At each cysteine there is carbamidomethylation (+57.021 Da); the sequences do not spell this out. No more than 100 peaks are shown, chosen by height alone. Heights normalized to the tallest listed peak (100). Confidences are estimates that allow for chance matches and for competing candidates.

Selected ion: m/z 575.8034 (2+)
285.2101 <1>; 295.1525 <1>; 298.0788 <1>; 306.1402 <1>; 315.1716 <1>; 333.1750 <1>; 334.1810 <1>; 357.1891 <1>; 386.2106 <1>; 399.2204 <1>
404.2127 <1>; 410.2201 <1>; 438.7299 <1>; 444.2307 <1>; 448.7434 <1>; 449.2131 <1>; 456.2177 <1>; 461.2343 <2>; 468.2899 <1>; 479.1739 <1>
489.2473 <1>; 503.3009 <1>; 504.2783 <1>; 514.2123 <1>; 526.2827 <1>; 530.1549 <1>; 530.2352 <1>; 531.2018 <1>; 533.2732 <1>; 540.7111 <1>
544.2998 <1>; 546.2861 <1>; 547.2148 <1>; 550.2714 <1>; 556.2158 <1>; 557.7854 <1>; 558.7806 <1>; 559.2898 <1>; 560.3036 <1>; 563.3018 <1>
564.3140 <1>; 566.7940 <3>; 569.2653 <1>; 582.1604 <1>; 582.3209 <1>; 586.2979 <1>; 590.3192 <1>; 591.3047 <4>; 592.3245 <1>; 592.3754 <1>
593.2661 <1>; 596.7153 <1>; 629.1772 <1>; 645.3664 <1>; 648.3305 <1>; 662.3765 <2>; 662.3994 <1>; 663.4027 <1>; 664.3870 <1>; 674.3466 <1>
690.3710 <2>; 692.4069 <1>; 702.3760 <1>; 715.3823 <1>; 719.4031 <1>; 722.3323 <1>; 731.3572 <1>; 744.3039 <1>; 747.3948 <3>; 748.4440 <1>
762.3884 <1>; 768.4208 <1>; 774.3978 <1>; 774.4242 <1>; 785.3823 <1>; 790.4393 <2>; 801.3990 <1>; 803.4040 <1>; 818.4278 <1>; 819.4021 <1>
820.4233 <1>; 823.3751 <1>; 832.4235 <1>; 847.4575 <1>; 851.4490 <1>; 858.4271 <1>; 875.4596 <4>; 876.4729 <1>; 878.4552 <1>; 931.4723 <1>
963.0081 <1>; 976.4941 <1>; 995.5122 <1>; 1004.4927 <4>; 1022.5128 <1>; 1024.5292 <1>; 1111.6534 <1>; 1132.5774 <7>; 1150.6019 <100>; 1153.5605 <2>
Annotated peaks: 333.1750 (y3 +GEK), 404.2127 (y4 +A), 461.2343 (y5 +G), 560.3036 (y6 +V), 444.2307 (b4), 591.3047 (b5 +F), 690.3710 (b6 +V), 747.3948 (b7 +G), 818.4278 (b8 +A), 875.4596 (b9 +G), 1004.4927 (b10 +E), 976.4941 (y10-18), 489.2473 (y10-17^2), 801.3990 (b8-17), 858.4271 (b9-17), 662.3765 (a6), 719.4031 (a7), 790.4393 (a8), 847.4575 (a9), 566.7940 (precursor-18^2), 1150.6019 (precursor)
Matches:
  RGVMFVGAGEK	99%
Modifications: none
Formula: C50H83N15O14S
Precursor mass error: -3.7 ppm
Cleavages seen: 7 of 10
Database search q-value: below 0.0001
Source protein: Large ribosomal subunit assembly factor BipA (bipA, A0A0H3C6J8)
Location: 513-523
Species: Caulobacter vibrioides
Specificity: one end was not made by the enzyme
Residues the ladder does not order: R1-M4

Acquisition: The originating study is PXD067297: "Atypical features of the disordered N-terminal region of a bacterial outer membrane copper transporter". The sample was obtained from Caulobacter vibrioides NA1000. Proteins were subjected to digestion with trypsin. The instrument was timsTOF Pro.